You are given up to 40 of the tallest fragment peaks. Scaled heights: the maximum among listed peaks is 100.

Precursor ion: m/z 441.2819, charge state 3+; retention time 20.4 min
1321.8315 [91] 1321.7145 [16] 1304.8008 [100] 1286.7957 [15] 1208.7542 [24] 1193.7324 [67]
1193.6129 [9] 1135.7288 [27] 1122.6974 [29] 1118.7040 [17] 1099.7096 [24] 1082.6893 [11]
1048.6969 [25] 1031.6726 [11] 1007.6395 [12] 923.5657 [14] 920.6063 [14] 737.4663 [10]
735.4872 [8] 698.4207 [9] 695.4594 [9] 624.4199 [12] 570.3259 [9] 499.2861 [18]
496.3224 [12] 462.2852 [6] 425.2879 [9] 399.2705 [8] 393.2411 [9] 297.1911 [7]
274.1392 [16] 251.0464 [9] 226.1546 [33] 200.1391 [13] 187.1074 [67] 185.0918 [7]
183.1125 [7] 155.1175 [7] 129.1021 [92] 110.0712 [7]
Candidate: KAAKPKKAPKSPA [99%]
Modified residues: none
Elemental formula: C60H108N18O15
Theoretical neutral mass: 1320.8242 Da
Precursor error: -0.2 ppm
Explained intensity: 60%
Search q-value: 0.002
Protein: Histone H1.4 (H1-4, P10412)
Species: Homo sapiens
Measured neutral mass: 1320.824 Da
Residues whose order the peaks leave open: A3-K4, P12-A13
Fragment ions: 183.1125: b2-NH3+, 185.0918: internal SP, 187.1074: y2+, 200.1391: b2+, 226.1546: internal KP, 274.1392: y3+, 297.1911: internal AKP, 399.2705: b4+, 425.2879: internal AKPK, 462.2852: y9++, 496.3224: b5+, 499.2861: y5+, 570.3259: y6+, 624.4199: b6+, 698.4207: y7+, 735.4872: b7-NH3+, 920.6063: b9+, 923.5657: y9+, 1031.6726: b10-NH3+, 1048.6969: b10+, 1118.7040: b11-NH3+, 1122.6974: y11+, 1135.7288: b11+, 1193.7324: y12+, 1321.8315: p+

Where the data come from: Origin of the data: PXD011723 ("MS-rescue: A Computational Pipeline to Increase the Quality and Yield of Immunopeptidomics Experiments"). Sample from Homo sapiens. Sample conditions: strain: Jurkat; material: cells; health: T-cell acute lymphoblastic leukemia; treatment: lysis with sodium deoxycholate; dose: 0.25% (w/v); extract: HLA class I immunoprecipitation (W6/32); fraction: pooled odd fractions. These are peptides measured without any protease digest. Instrument for these spectra: Orbitrap Fusion Lumos.